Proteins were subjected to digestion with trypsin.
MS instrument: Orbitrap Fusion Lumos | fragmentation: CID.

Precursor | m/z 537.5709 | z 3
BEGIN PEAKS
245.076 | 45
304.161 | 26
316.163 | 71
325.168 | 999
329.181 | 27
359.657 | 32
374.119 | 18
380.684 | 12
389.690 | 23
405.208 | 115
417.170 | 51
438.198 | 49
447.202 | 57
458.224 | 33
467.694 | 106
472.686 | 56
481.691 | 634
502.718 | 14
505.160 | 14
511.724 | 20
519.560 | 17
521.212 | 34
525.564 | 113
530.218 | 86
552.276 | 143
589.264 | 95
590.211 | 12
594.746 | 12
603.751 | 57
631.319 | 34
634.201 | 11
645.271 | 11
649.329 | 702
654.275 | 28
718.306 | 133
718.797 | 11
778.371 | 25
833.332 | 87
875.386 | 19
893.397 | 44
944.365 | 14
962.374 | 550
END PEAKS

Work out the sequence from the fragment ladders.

The neutral mass calculated from the precursor m/z 537.5709 and charge 3+ is 1609.691 Da.

The y series goes from the C-terminus, and its starting value is water plus a proton (19.018):
y2 304.161: +285.143 = a gap that could be E + R, or V + W
y3 405.208: +101.047 = T
y4 552.276: +147.068 = F
y5 649.329: +97.053 = P
y6 778.371: +129.042 = E
y7 893.397: +115.026 = D
Gap between the last y ion and the whole peptide (MH+): 717.30 = an open gap

In the b series, reading runs from the N-terminus and begins at a proton (1.007):
b? 329.181: +328.174 = an open gap
b? 458.224: +129.043 = E
b? 589.264: +131.040 = M
b? 718.306: +129.042 = E
b? 833.332: +115.026 = D
b? 962.374: +129.042 = E

Putting the steps together: <gap 328.174>EMEDEPFT<gap 285.143>. This is not a full sequence.

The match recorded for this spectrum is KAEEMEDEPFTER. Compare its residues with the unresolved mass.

328.174 Da is KAE, whose residues add up to 328.175.
285.143 Da is ER, whose residues add up to 285.144.
Calculated mass 1609.693 Da; observed 1609.691 Da.

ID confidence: near certain
Peak assignments:
245.076 internal ED
304.161 y2
316.163 y5-H2O^2+
325.168 y5^2+
329.181 b3
359.657 b6^2+
374.119 internal EDE
380.684 y6-H2O^2+
389.690 y6^2+
405.208 y3
417.170 b7^2+
438.198 y7-H2O^2+
447.202 y7^2+
458.224 b4
472.686 b8-H2O^2+
481.691 b8^2+
502.718 y8-H2O^2+
505.160 internal EMED
511.724 y8^2+
521.212 b9-H2O^2+
530.218 b9^2+
552.276 y4
589.264 b5
594.746 b10-H2O^2+
603.751 b10^2+
631.319 y5-H2O
645.271 b11-H2O^2+
649.329 y5
654.275 b11^2+
718.306 b6
718.797 b12^2+
778.371 y6
833.332 b7
875.386 y7-H2O
893.397 y7
944.365 b8-H2O
962.374 b8